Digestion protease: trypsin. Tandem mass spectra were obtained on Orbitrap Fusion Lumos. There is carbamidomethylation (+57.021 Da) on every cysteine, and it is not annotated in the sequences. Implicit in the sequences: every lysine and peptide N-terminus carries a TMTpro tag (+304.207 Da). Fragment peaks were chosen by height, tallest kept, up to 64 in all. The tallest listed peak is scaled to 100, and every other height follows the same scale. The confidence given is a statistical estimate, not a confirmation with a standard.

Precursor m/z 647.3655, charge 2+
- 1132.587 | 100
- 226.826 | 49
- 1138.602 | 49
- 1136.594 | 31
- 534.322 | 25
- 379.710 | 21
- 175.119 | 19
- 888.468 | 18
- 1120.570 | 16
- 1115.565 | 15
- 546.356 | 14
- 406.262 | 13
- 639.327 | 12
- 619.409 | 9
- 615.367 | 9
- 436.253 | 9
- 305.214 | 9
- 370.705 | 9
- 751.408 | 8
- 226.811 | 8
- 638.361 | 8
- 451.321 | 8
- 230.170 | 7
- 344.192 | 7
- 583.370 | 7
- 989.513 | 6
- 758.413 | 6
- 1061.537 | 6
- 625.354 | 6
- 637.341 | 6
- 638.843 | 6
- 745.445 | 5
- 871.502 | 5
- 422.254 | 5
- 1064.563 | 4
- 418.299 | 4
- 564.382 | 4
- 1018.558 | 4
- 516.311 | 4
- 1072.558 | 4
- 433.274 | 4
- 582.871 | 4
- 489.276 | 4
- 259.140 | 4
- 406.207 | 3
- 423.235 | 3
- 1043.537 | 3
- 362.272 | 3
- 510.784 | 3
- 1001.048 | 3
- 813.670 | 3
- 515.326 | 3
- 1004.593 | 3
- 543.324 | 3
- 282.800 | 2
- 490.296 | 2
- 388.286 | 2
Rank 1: THGSALFTR [almost certain, 99%]
Theoretical neutral mass: 1292.7162 Da | Matched intensity: 25% | Cleavages seen: 7 of 8 | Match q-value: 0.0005 | Measured neutral mass: 1292.716 Da | Residues the ladder does not order: G3-S4
Fragment matches:
175.119: y1
423.235: y3
751.408: y7
888.468: y8
406.262: b1
543.324: b2
344.192: b4^2+
758.413: b5
379.710: b5^2+
871.502: b6
436.253: b6^2+
1018.558: b7
259.140: y2-17
406.207: y3-17
370.705: b5-18^2+
515.326: a2
638.361: prec-18^2+
305.214: tag ion